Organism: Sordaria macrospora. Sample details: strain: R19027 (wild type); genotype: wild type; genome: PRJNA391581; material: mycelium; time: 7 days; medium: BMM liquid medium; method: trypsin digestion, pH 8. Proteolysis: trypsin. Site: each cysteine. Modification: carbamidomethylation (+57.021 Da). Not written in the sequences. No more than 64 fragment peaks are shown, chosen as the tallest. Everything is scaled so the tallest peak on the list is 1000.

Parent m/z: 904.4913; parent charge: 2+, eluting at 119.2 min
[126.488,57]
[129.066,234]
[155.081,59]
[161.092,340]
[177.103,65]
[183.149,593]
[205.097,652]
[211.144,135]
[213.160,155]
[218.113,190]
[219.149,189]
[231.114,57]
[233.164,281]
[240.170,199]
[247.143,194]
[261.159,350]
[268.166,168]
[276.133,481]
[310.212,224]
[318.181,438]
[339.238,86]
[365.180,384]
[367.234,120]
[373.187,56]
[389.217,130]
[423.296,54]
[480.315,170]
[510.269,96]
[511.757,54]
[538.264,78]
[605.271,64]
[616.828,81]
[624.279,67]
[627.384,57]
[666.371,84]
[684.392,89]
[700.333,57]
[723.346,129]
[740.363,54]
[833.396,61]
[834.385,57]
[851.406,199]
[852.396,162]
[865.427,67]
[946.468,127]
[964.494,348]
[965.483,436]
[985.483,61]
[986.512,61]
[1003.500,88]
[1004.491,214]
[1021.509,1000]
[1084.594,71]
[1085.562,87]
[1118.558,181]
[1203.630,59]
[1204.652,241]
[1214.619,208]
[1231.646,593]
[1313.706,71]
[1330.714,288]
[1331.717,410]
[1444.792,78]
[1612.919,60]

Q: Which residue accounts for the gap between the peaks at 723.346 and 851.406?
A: The residue matching the gap of 128.060 is glutamine (Q), residue mass 128.059.

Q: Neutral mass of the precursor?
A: 1806.968 Da, obtained as 2 × (m/z − 1.00728).

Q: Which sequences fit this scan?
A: {"VFSGFGQQLGPIVLFGAA": "secure, 99%"}

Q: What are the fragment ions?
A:
m/z 161.092: y2
m/z 218.113: y3
m/z 365.180: y4
m/z 247.143: b2
m/z 538.264: b5
m/z 723.346: b7
m/z 851.406: b8
m/z 964.494: b9
m/z 1021.509: b10
m/z 1118.558: b11
m/z 1231.646: b12
m/z 1330.714: b13
m/z 373.187: b4-H2O
m/z 833.396: b8-H2O
m/z 834.385: b8-NH3
m/z 946.468: b9-H2O
m/z 1003.500: b10-H2O
m/z 1004.491: b10-NH3
m/z 1214.619: b12-NH3
m/z 219.149: a2
m/z 510.269: a5
m/z 129.066: internal GA
m/z 155.081: internal GP
m/z 177.103: internal GF-CO
m/z 183.149: internal PI-CO
m/z 205.097: internal GF
m/z 211.144: internal PI
m/z 213.160: internal IV
m/z 233.164: internal LF-CO
m/z 261.159: internal LF
m/z 268.166: internal LGP
m/z 276.133: internal FGA
m/z 310.212: internal PIV
m/z 318.181: internal LFG
m/z 367.234: internal GPIV
m/z 389.217: internal LFGA
m/z 423.296: internal PIVL
m/z 627.384: internal PIVLFG
m/z 1331.717: b13 iso1

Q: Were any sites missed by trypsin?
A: Zero.

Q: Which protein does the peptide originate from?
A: Aldolase (SMACR_07611, A0A8S9A0F1), residues 215 to 232.

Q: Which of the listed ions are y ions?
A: y2, y3 and y4.